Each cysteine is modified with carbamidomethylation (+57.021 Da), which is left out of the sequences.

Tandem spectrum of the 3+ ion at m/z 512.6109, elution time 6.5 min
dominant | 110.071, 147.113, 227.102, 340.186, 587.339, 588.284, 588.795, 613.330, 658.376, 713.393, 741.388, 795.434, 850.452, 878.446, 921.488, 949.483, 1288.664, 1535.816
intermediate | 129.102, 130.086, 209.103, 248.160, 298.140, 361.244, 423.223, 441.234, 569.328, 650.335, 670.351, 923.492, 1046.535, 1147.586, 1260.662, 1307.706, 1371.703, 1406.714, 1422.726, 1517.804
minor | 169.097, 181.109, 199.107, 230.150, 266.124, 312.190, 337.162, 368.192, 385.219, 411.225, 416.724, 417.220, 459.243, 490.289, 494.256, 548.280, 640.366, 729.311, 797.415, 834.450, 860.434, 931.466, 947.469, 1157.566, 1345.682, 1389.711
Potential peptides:
1. IDRLDGAHAPELTK: 99%
Formula: C66H110N20O22
Theoretical neutral mass: 1534.8104 Da
Precursor error: +0.3 ppm
Matched intensity: 88%
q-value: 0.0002
Neutral mass: 1534.811 Da
Peak assignments:
110.071: imm(H)
129.102: y1-H2O
130.086: y1-NH3
147.113: y1
169.097: internal AP
181.109: internal AH-CO
199.107: internal PE-CO
209.103: internal AH
227.102: internal PE
230.150: y2-H2O
248.160: y2
266.124: internal GAH
298.140: internal APE
337.162: internal GAHA
340.186: internal PEL
361.244: y3
368.192: b3-NH3
385.219: b3
411.225: internal APEL
441.234: internal PELT
490.289: y4
569.328: y5-H2O
587.339: y5
613.330: b5
640.366: y6-H2O
658.376: y6
670.351: b6
713.393: a7
741.388: b7
795.434: y7
850.452: a8
860.434: b8-H2O
878.446: b8
921.488: a9
923.492: y9
931.466: b9-H2O
949.483: b9
1046.535: b10
1157.566: b11-H2O
1260.662: a12
1288.664: b12
1307.706: y12
1371.703: b13-H2O
1389.711: b13
1422.726: y13
1535.816: prec

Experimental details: Protease used: trypsin. Mass spectrometer: Orbitrap Fusion Lumos.